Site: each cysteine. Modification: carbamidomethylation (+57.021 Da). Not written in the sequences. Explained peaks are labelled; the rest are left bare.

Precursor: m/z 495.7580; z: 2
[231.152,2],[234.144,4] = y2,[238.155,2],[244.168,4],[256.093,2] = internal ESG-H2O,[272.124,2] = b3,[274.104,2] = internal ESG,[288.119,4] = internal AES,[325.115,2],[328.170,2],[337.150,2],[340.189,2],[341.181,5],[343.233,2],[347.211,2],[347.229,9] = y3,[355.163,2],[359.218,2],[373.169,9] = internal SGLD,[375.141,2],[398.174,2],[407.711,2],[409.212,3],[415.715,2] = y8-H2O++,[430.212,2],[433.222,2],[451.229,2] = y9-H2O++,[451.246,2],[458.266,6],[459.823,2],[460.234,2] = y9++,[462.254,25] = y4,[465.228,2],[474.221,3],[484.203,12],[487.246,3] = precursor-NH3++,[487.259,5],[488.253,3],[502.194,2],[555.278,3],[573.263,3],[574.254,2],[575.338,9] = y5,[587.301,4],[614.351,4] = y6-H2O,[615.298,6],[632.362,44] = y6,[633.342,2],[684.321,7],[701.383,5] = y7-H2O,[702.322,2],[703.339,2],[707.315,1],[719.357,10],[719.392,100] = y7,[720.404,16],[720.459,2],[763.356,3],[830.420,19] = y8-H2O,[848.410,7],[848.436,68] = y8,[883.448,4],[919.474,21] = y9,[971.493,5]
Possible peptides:
1) AAESGLDLSK: 99%
Theoretical neutral mass: 989.5029 Da; Precursor mass error: -1.5 ppm; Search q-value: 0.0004; Species: Caulobacter vibrioides; Residues whose order the peaks leave open: S9-K10

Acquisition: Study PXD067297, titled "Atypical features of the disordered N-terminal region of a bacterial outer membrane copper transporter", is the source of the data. Species sampled: Caulobacter vibrioides NA1000. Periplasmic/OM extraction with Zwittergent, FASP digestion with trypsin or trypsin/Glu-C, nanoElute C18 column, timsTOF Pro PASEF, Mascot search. Enzyme used for proteolysis: trypsin. Instrument for these spectra: timsTOF Pro.